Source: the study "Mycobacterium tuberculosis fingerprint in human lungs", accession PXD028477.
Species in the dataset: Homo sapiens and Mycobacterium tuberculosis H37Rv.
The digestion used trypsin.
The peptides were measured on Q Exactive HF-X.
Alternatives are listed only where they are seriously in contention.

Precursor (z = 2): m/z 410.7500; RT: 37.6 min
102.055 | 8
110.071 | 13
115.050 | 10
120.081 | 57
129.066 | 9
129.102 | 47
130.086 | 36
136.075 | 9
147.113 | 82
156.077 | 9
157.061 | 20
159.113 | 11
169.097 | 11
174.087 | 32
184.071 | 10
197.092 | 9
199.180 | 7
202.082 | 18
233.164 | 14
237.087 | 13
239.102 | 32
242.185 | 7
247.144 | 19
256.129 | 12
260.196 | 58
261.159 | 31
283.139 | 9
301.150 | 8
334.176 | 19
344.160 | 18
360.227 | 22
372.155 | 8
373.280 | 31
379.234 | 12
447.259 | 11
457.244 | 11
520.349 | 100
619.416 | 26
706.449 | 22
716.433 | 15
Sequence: NSVFLIK 99%
PTMs: none | Chemical formula: C39H65N9O10 | Precursor mass error: +0.0 ppm | Explained intensity: 73% | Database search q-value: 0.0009 | Protein match: Hemopexin (HPX, P02790) | Residues the ladder does not order: none
Labelled peaks: [(120.081, "immonium F"), (129.102, "y1-18"), (130.086, "y1-17"), (147.113, "y1"), (174.087, "a2"), (184.071, "b2-18"), (202.082, "b2"), (233.164, "int. FL-28"), (242.185, "y2-18"), (247.144, "int. VF"), (260.196, "y2"), (261.159, "int. FL"), (283.139, "b3-18"), (301.150, "b3"), (334.176, "int. SVF"), (360.227, "int. VFL"), (373.280, "y3"), (447.259, "int. SVFL"), (520.349, "y4"), (619.416, "y5"), (706.449, "y6")]